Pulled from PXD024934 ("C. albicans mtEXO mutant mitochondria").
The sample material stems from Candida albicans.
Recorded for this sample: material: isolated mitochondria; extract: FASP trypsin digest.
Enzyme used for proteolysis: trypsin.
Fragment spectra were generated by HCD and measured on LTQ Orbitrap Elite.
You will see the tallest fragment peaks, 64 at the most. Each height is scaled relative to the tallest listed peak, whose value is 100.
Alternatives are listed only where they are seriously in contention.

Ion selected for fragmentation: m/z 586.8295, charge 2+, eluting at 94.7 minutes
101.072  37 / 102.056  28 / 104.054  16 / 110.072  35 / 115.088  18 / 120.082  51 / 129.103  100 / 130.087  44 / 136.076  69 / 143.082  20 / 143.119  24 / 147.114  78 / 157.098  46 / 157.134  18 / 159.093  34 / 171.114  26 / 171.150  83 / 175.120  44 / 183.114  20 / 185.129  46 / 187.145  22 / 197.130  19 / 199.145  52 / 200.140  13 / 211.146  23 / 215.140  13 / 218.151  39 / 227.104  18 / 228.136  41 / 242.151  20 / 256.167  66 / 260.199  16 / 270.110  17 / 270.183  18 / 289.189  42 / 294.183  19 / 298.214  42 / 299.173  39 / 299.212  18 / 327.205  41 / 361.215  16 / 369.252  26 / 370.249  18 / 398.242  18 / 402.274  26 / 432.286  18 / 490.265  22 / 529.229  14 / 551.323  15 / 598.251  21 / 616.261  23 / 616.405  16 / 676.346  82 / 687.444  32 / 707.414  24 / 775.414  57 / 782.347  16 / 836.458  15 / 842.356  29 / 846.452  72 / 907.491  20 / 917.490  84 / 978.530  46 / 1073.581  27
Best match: VGVAAVWESVR [very strong]
Modified residues: none; Formula: C53H85N15O15; Calculated monoisotopic mass: 1171.6350 Da; Error: +8.1 ppm; Bond coverage: 8 of 10; Organism: Candida albicans
Ions assigned: 102.056: Imm-E; 129.103: a2; 157.098: b2; 159.093: Imm-W; 175.120: y1; 228.136: internal-GVA; 242.151: internal-VAA; 256.167: b3; 299.173: internal-GVAA; 299.212: a4; 327.205: b4; 370.249: a5; 398.242: b5; 490.265: y4; 676.346: y5; 775.414: y6; 846.452: y7; 917.490: y8; 1073.581: y10